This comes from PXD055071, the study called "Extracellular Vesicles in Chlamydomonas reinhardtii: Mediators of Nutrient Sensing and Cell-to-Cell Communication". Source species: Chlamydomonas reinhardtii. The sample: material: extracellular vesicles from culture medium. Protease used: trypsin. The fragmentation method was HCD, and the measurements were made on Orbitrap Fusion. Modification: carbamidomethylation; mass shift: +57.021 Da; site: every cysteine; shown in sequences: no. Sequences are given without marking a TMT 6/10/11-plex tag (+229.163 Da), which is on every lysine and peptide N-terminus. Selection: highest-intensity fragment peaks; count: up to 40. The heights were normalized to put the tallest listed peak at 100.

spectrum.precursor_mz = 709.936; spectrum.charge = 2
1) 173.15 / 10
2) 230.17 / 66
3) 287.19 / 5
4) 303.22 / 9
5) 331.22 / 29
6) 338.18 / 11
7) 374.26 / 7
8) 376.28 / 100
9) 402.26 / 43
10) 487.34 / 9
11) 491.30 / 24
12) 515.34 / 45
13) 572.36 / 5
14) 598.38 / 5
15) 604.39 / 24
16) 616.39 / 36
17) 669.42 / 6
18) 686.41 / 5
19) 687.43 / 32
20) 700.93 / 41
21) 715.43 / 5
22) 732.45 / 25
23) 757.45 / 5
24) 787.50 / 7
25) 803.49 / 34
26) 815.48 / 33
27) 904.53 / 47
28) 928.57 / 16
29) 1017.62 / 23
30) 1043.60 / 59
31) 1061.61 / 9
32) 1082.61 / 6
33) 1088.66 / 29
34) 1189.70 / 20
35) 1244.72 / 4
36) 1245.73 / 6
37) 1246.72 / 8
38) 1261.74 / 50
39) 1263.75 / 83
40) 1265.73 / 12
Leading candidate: TALTAQLDK, 0.99
Modified residues: only the fixed ones | Molecular formula: C57[13C]8H113N13[15N]2O19 | Bonds covered: 8 of 8 | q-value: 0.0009 | Source protein: Intraflagellar transport protein 81 (IFT81, Q68RJ5) | Order not fixed by the main ion series: none
Peak identities:
1) 173.15 / 10 ?
2) 230.17 / 66 whole tag
3) 287.19 / 5 ?
4) 303.22 / 9 a1
5) 331.22 / 29 b1
6) 338.18 / 11 ?
7) 374.26 / 7 a2
8) 376.28 / 100 y1
9) 402.26 / 43 b2
10) 487.34 / 9 a3
11) 491.30 / 24 y2
12) 515.34 / 45 b3
13) 572.36 / 5 ?
14) 598.38 / 5 b4-H2O
15) 604.39 / 24 y3
16) 616.39 / 36 b4
17) 669.42 / 6 b5-H2O
18) 686.41 / 5 ?
19) 687.43 / 32 b5
20) 700.93 / 41 precursor-H2O^2
21) 715.43 / 5 y4-NH3
22) 732.45 / 25 y4
23) 757.45 / 5 ?
24) 787.50 / 7 ?
25) 803.49 / 34 y5
26) 815.48 / 33 b6
27) 904.53 / 47 y6
28) 928.57 / 16 b7
29) 1017.62 / 23 y7
30) 1043.60 / 59 b8
31) 1061.61 / 9 ?
32) 1082.61 / 6 ?
33) 1088.66 / 29 y8
34) 1189.70 / 20 ?
35) 1244.72 / 4 ?
36) 1245.73 / 6 ?
37) 1246.72 / 8 ?
38) 1261.74 / 50 ?
39) 1263.75 / 83 ?
40) 1265.73 / 12 ?